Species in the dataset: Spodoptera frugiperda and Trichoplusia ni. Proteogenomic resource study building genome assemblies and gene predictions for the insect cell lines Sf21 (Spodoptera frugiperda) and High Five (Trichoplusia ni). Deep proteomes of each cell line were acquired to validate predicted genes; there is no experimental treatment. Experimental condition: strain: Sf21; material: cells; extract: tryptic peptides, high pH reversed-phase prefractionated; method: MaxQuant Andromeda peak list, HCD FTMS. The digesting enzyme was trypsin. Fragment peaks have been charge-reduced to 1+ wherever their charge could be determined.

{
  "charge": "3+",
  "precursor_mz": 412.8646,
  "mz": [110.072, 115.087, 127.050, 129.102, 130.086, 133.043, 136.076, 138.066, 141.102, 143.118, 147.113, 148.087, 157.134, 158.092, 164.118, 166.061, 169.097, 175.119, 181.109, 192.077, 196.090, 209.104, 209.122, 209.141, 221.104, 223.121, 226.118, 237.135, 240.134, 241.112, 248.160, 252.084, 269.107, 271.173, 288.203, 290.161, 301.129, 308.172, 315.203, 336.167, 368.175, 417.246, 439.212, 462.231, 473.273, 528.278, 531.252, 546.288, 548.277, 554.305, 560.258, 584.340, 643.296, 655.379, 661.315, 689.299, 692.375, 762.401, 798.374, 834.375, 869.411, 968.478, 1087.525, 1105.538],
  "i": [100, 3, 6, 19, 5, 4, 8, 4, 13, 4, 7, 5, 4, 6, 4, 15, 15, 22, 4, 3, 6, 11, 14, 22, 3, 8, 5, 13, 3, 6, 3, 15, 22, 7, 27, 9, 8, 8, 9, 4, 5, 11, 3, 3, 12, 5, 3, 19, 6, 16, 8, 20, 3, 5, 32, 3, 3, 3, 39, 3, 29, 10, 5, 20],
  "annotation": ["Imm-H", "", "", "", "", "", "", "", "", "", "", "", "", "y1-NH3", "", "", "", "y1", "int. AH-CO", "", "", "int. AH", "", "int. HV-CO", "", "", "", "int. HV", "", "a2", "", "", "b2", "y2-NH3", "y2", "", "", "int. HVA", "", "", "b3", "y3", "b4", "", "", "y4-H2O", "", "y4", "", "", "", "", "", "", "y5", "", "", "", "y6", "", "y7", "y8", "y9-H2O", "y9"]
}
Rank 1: MHVAHDEELR
Confidence: 0.99
Next best: none
PTMs: none; Precursor error: +0.2 ppm; Explained intensity: 59%; Cleavages seen: 9 of 9; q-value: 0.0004; Termini: one end was not made by the enzyme